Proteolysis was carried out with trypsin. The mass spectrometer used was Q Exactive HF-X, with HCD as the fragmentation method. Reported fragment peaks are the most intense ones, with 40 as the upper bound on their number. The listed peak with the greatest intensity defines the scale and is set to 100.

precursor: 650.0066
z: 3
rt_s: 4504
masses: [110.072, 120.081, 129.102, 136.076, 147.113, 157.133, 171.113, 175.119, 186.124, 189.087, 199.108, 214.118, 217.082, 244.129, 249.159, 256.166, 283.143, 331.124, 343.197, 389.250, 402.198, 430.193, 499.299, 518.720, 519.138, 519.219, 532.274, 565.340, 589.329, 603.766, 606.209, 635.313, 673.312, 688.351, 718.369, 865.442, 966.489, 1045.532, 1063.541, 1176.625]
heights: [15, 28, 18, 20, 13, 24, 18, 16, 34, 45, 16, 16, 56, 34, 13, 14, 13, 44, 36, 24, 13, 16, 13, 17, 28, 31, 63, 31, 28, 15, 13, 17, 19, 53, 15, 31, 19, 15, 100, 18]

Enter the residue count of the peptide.
Its length is 17 residues.

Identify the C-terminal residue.
K (lysine).

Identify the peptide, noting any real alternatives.
* SENVSGVVLPTFEAEK(gg)K (confidence 0.99)

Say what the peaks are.
y8 = 1063.541, y8 2+ = 532.274, b2 = 217.082, a2 = 189.087, b3 = 331.124, int. VSGV = 343.197, int. NV-CO = 186.124, int. VSG = 244.129, y6 = 865.442, imm F = 120.081, y4 = 589.329, y2 = 389.250, b7 = 673.312, y7 = 966.489, y9 = 1176.625, int. PT-CO = 171.113, y1-H2O = 129.102, int. NV = 214.118, b4 = 430.193, int. PT = 199.108, y5 = 718.369, y8-H2O = 1045.532, int. GVV = 256.166, y1 = 147.113, a4 = 402.198

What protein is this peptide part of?
Vacuolar atp synthase subunit d (A0A0F7SPA5), residues 93 to 109.

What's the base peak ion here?
Peak m/z 1063.541 -> y8: the last 8 residues (PTFEAEKK), charge 1+.